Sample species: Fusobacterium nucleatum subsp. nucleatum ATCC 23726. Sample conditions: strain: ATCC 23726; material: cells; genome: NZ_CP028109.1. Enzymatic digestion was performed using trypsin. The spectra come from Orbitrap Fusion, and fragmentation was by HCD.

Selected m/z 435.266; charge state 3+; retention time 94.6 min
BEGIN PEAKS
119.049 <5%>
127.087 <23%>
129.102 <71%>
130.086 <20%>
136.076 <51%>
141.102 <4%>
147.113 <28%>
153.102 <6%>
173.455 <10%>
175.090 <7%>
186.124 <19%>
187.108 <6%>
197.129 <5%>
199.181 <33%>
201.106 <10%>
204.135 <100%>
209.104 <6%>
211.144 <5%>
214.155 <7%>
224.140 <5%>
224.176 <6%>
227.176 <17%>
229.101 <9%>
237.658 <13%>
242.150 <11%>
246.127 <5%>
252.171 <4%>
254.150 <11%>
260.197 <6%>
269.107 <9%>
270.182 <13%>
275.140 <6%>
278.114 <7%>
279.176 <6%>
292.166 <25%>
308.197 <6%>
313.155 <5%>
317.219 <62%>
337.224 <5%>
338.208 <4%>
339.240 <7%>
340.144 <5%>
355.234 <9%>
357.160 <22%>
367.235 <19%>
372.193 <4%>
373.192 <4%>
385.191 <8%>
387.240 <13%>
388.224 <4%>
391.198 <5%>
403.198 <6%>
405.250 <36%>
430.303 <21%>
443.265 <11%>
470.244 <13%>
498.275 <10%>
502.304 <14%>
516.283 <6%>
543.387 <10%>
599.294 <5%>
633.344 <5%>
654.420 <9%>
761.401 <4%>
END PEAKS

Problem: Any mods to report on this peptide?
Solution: Negative.

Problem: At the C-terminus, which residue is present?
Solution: Lysine, symbol K.

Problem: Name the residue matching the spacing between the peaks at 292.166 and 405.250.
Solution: Gap of 113.084 observed, consistent with residue mass 113.084 for leucine or isoleucine (L/I).

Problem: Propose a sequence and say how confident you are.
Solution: YKIPMQLIIGK [confident]

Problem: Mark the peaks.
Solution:
  129.102 y1-H2O
  130.086 y1-NH3
  136.076 Y immonium
  147.113 y1
  186.124 y2-H2O
  187.108 y2-NH3
  199.181 int LI-CO
  201.106 int PM-CO
  204.135 y2
  211.144 int IP
  214.155 int QL-CO
  227.176 int LI
  229.101 int PM
  242.150 int QL
  275.140 b2-NH3
  292.166 b2
  317.219 y3
  339.240 int KIP
  355.234 int QLI
  357.160 int PMQ
  373.192 int MQL
  387.240 b3-H2O
  388.224 b3-NH3
  405.250 b3
  430.303 y4
  470.244 int IPMQ
  502.304 b4
  543.387 y5
  633.344 b5
  654.420 y6-NH3
  761.401 b6

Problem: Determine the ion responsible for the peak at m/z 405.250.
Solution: The peak at m/z 405.250 is assigned to b3, which represents the first 3 residues (YKI), charge 1+.

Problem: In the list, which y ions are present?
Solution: y1, y2, y3, y4 and y5.

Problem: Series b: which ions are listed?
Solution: b2, b3, b4, b5 and b6.